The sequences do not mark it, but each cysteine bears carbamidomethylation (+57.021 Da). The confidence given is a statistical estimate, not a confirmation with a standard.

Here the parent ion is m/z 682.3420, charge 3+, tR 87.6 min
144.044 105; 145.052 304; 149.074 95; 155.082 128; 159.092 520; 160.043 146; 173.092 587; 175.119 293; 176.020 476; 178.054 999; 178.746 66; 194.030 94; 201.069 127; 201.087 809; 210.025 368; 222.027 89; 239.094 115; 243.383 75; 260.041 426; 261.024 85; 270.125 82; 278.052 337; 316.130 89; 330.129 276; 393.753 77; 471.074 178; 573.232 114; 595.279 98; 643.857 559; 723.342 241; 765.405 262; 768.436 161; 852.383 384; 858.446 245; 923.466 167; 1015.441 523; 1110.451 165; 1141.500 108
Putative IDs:
#1 AEEWGWPHQRPPQTGLR (0.90)
Mods: none | Calculated monoisotopic mass: 2044.0027 Da | Error: +0.7 ppm | Matched intensity: 38% | Backbone bonds with an ion: 7 of 16 | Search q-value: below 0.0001 | Precursor neutral mass: 2044.004 Da | Stretches of unproven order: A1-E2, P7-R10, P11-L16
Peak annotations:
144.044 105 "none"; 145.052 304 "none"; 149.074 95 "none"; 155.082 128 "none"; 159.092 520 "W immonium"; 160.043 146 "none"; 173.092 587 "a2"; 175.119 293 "y1"; 176.020 476 "none"; 178.054 999 "none"; 178.746 66 "none"; 194.030 94 "none"; 201.069 127 "none"; 201.087 809 "b2"; 210.025 368 "none"; 222.027 89 "none"; 239.094 115 "none"; 243.383 75 "none"; 260.041 426 "none"; 261.024 85 "none"; 270.125 82 "none"; 278.052 337 "none"; 316.130 89 "none"; 330.129 276 "b3"; 393.753 77 "none"; 471.074 178 "none"; 573.232 114 "b5"; 595.279 98 "none"; 643.857 559 "y11++"; 723.342 241 "none"; 765.405 262 "y13++"; 768.436 161 "y7"; 852.383 384 "none"; 858.446 245 "y14++"; 923.466 167 "none"; 1015.441 523 "none"; 1110.451 165 "none"; 1141.500 108 "none"

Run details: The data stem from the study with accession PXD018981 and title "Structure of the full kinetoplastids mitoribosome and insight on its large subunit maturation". Species listed for the study: Leishmania tarentolae and Trypanosoma cruzi cruzi. Proteins were digested with trypsin. Instrument for these spectra: Q Exactive.